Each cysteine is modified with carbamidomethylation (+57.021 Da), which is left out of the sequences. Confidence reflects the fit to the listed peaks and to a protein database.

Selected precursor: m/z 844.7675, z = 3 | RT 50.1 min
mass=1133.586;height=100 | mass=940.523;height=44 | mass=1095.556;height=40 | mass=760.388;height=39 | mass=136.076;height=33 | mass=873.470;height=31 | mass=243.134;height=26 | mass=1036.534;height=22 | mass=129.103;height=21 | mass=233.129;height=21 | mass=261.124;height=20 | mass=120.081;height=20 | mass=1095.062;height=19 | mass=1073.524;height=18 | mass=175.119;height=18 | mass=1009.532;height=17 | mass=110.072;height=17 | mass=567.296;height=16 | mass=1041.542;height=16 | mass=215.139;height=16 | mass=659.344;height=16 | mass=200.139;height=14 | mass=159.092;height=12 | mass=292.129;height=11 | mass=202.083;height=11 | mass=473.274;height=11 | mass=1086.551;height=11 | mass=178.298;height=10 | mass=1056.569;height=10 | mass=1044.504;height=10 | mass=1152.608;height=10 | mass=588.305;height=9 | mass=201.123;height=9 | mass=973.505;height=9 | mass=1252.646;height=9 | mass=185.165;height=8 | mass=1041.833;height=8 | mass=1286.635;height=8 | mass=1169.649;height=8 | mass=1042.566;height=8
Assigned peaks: nothing assigned
Interpretation: no reliable match

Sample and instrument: Enzymatic digestion was performed using trypsin. The instrument was Orbitrap Fusion Lumos, and the fragmentation method was HCD.